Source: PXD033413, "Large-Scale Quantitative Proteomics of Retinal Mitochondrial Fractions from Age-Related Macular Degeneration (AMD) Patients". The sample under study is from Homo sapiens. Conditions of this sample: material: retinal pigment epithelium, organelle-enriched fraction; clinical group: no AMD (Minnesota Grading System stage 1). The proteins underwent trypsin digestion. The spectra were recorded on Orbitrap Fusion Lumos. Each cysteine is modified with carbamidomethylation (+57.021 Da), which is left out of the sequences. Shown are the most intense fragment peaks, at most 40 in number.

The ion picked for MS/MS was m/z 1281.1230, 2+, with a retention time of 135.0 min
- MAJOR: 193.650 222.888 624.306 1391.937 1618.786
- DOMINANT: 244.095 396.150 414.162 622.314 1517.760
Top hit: NESTVPESVTPVEGDWLVWTSTK (prob. 0.60)
Precursor neutral mass: 2560.231 Da
Peak labels:
244.095	b2
414.162	b4-H2O
622.314	y5
1517.760	y13
1618.786	y14